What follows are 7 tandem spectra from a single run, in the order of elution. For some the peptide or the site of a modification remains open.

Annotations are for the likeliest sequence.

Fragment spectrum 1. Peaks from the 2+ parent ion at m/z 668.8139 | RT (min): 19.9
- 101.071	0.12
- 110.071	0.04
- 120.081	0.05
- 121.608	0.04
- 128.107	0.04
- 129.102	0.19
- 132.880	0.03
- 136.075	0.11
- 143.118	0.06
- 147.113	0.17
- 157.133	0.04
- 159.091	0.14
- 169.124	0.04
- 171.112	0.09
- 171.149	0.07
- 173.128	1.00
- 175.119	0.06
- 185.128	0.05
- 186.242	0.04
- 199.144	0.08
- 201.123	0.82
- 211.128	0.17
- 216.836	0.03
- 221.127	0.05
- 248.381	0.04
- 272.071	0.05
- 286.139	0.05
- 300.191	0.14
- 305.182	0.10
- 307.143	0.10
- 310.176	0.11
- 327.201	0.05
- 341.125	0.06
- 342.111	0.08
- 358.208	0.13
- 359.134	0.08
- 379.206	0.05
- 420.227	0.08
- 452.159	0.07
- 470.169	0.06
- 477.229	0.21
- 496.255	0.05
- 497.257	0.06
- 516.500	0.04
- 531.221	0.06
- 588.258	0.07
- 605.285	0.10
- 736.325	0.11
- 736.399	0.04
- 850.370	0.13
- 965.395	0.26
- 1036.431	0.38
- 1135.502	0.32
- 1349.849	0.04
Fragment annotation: 173.128 is a2, 201.123 is b2, 1036.431 is y10, 1135.502 is y11, 965.395 is y9, 477.229 is y5, 129.102 is y1-H2O, 147.113 is y1, 300.191 is b3, 850.370 is y8, 101.071 is imm(Q), 736.325 is y7, 605.285 is y6, 305.182 is y3, 171.112 is internal-VA, 199.144 is internal-VV, 171.149 is internal-VV-CO, 588.258 is y6-NH3, 143.118 is internal-VA-CO, 286.139 is internal-VAD
First choice: TVVADNMQGDASK as its M+1 isotope
Confidence: very strong, 99%
Could also be: none in contention
Share of listed intensity explained: 67% | Cleavages seen: 9 of 12 | Residues whose order the peaks leave open: T1-V2, G9-D10, A11-S12

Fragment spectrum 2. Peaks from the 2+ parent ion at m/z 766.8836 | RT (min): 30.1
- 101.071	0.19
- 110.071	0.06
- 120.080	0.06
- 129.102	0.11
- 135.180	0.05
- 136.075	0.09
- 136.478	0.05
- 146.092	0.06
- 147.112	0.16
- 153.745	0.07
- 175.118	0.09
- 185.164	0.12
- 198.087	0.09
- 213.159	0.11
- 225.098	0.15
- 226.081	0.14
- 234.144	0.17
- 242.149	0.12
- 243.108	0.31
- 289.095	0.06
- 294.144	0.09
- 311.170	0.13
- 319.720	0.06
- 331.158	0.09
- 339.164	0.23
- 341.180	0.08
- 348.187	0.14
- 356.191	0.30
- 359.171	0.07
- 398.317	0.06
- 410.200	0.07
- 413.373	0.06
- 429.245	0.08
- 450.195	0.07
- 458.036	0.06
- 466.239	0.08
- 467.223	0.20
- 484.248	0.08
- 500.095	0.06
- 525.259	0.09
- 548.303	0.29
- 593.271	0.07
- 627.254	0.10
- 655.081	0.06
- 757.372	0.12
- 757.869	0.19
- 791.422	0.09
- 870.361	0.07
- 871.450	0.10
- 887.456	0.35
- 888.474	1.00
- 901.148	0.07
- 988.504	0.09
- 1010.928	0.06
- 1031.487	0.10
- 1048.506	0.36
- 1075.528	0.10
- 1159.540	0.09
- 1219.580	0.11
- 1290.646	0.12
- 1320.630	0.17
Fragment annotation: 888.474 is y9, 1048.506 is y10, 243.108 is b2, 356.191 is b3, 548.303 is y5, 339.164 is b3-NH3, 467.223 is b4-NH3, 757.869 is p-NH3++, 101.071 is a1, 234.144 is y2, 147.112 is y1, 225.098 is b2-H2O, 348.187 is y3, 226.081 is b2-NH3, 757.372 is p-H2O++, 242.149 is internal-LQ, 129.102 is y1-H2O, 871.450 is y9-NH3, 627.254 is b5-NH3, 1031.487 is y10-NH3, 1159.540 is y11-NH3, 791.422 is y8, 331.158 is y3-NH3, 341.180 is internal-PGSV, 484.248 is b4, 466.239 is b4-H2O, 289.095 is internal-QC[Carbamidomethyl]
First choice: QNLQC[Carbamidomethyl]PGSVSINSK as its M+1 isotope
Confidence: very strong, 99%
Could also be: none in contention
Share of listed intensity explained: 62% | Cleavages seen: 9 of 13 | Residues whose order the peaks leave open: Q1-N2, G7-V9, S10-I11

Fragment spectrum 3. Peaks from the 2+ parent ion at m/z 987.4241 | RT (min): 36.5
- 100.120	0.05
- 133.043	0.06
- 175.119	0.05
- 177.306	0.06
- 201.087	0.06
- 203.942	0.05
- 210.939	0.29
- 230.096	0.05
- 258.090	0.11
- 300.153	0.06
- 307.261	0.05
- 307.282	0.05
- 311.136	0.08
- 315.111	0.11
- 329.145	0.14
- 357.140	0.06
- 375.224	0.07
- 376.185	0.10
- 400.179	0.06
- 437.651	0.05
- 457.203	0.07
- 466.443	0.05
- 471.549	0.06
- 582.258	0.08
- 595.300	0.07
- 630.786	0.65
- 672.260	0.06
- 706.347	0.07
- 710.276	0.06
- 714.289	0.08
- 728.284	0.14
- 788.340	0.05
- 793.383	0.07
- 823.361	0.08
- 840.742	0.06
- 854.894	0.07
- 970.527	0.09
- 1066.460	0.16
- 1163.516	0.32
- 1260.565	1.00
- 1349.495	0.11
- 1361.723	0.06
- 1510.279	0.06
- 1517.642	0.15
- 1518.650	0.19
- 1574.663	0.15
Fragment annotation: 1260.565 is y11, 630.786 is y11++, 1163.516 is y10, 1518.650 is y13 iso1, 1066.460 is y9, 1517.642 is y13, 1574.663 is y14, 329.145 is b3, 258.090 is internal-PC[Carbamidomethyl], 315.111 is internal-GPC[Carbamidomethyl], 823.361 is y15++, 311.136 is b3-H2O, 582.258 is y10++, 714.289 is b7, 793.383 is y7, 457.203 is b5, 706.347 is y6, 400.179 is b4, 133.043 is imm(C(cam)), 201.087 is b2, 230.096 is internal-PC[Carbamidomethyl]-CO, 175.119 is y1
First choice: AEQAGPC[Carbamidomethyl]PPP[Oxidation]C[Carbamidomethyl]SGPFTER
Confidence: moderate, 70%
Could also be: something else [very weak, 30%]

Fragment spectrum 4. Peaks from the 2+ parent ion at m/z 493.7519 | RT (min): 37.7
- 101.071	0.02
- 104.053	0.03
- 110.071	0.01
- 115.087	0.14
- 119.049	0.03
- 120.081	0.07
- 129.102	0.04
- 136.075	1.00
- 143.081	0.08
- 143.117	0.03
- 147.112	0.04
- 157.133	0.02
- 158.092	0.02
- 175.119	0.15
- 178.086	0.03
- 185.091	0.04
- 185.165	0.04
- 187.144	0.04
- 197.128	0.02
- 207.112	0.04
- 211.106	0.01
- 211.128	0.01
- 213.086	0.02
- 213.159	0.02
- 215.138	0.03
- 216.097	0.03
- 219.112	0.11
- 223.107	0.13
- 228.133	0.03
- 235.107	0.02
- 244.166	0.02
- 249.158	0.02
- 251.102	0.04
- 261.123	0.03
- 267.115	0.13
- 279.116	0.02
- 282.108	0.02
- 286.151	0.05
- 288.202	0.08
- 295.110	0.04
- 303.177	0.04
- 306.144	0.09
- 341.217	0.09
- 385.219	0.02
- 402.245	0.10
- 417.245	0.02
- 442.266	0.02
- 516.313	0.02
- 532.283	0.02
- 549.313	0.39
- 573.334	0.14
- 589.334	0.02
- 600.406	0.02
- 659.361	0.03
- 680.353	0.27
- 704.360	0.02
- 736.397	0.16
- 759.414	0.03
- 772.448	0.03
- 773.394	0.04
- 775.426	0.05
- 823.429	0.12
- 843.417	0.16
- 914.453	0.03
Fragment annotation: 136.075 is imm(Y), 549.313 is y4, 680.353 is y5, 843.417 is y6, 175.119 is y1, 115.087 is a2, 267.115 is internal-YM-CO, 402.245 is y3, 306.144 is b3, 143.081 is b2, 120.081 is imm(F), 286.151 is y2-NH3, 303.177 is y2, 207.112 is internal-AY-CO, 295.110 is internal-YM, 914.453 is y7, 104.053 is imm(M), 228.133 is internal-VQ, 158.092 is y1-NH3, 101.071 is imm(Q), 385.219 is y3-NH3, 235.107 is internal-AY, 532.283 is y4-NH3, 279.116 is internal-MF
First choice: AAYMFVQR as its M+1 isotope
Confidence: very strong, 99%
Could also be: none in contention
Share of listed intensity explained: 63% | Cleavages seen: 7 of 7 | Residues whose order the peaks leave open: none

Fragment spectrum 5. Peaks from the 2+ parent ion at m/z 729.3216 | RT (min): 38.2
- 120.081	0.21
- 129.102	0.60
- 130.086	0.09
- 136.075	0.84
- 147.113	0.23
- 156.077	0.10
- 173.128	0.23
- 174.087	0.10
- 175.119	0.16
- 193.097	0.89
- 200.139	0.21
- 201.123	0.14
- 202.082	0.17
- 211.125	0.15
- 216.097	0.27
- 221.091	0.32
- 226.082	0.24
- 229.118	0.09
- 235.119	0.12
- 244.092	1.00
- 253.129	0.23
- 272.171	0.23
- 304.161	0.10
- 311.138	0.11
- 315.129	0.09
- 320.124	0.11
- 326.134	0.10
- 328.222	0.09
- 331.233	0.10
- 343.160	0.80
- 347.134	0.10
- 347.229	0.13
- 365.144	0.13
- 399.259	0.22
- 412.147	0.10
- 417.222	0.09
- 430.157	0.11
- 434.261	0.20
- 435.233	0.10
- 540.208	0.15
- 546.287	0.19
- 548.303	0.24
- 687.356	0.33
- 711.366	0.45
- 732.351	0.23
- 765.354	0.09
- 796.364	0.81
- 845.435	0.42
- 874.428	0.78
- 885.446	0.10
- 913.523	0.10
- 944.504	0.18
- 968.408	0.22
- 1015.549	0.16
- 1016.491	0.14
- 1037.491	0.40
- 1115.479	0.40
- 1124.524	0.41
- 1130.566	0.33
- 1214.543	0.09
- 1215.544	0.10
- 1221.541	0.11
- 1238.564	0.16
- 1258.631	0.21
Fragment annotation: 244.092 is b2, 796.364 is y7, 343.160 is b3, 129.102 is y1-H2O, 1115.479 is y10, 216.097 is a2, 226.082 is b2-H2O, 147.113 is y1, 968.408 is y9, 120.081 is imm(F), 320.124 is internal-FGD, 326.134 is b3-NH3, 1215.544 is y11 iso1, 130.086 is y1-NH3, 1214.543 is y11
First choice: NEVFGDP[Oxidation]C[Carbamidomethyl]AGTFK
Confidence: very weak, 35%
Could also be: something else [moderate, 65%]

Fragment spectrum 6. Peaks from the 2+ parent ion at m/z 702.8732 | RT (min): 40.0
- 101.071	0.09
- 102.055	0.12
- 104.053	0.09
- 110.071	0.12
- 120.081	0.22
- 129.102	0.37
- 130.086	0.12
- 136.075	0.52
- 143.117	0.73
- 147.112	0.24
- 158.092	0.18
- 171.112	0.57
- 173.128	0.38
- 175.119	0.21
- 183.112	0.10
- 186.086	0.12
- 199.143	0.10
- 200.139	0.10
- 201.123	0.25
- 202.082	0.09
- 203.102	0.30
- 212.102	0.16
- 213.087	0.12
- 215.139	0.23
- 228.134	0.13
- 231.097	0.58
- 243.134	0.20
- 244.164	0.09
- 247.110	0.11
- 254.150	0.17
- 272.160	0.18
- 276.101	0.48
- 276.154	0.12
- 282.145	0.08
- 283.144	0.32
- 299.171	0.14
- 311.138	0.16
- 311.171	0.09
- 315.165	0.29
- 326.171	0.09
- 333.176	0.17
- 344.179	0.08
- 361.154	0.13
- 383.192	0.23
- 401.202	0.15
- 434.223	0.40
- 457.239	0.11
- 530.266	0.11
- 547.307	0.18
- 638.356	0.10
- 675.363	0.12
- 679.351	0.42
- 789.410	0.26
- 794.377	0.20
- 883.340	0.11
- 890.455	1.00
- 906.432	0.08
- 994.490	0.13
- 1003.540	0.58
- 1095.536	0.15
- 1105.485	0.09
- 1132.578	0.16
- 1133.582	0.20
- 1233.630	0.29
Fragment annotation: 890.455 is y8, 143.117 is a2, 231.097 is internal-TE, 1003.540 is y9, 171.112 is b2, 434.223 is y4, 173.128 is internal-VT-CO, 129.102 is y1-H2O, 203.102 is internal-TE-CO, 1233.630 is y11, 315.165 is y3-H2O, 789.410 is y7, 201.123 is internal-VT, 147.112 is y1, 215.139 is internal-LT, 383.192 is b4-H2O, 243.134 is internal-EL, 1133.582 is y10 iso1, 547.307 is y5, 272.160 is b3, 333.176 is y3, 254.150 is b3-H2O, 1132.578 is y10, 401.202 is b4, 675.363 is y6, 130.086 is y1-NH3, 213.087 is internal-TE-H2O, 276.154 is y2, 102.055 is imm(E), 457.239 is internal-LTNQ, 183.112 is internal-VT-H2O, 101.071 is imm(Q), 244.164 is a3, 326.171 is internal-TEL-H2O, 344.179 is internal-TEL
First choice: AVTELTNQLTGEK as its M+1 isotope
Confidence: very strong, 99%
Could also be: none in contention
Share of listed intensity explained: 65% | Cleavages seen: 11 of 12 | Residues whose order the peaks leave open: A1-V2

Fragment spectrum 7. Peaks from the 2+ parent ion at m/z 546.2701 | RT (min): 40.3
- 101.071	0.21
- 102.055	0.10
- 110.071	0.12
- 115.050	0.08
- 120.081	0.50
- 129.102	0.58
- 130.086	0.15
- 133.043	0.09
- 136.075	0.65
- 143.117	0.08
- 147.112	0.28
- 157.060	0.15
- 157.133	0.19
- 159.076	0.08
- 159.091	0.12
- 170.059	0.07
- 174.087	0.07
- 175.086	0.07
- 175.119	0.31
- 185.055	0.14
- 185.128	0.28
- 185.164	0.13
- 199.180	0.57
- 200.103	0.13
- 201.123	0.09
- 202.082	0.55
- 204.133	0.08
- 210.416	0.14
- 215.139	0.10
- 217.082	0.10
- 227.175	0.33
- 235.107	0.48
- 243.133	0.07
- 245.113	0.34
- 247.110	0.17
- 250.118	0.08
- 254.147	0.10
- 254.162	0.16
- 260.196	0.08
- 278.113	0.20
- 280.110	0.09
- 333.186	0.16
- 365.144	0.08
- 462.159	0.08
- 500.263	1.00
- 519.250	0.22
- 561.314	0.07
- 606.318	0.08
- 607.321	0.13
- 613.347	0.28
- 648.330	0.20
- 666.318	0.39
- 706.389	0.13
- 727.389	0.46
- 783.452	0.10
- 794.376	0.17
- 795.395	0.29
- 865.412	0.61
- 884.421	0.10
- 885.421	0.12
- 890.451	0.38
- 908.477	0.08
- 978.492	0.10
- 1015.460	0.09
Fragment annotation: 500.263 is y4, 136.075 is imm(Y), 202.082 is b2, 727.389 is y6, 890.451 is y7, 613.347 is y5, 247.110 is y2, 185.055 is b2-NH3, 462.159 is b4-NH3, 365.144 is b3, 174.087 is a2
First choice: NSYNLPRPM
Confidence: very strong, 99%
Could also be: none in contention
Share of listed intensity explained: 28% | Cleavages seen: 5 of 8 | Residues whose order the peaks leave open: N1-S2, P6-R7, P8-M9

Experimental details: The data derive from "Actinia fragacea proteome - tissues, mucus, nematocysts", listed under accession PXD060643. Origin (species): Actinia fragacea. Sample conditions: material: nematocysts; extract: SDT buffer protein extract, trypsin digest. The proteins underwent trypsin digestion. Acquisition was done on Q Exactive HF.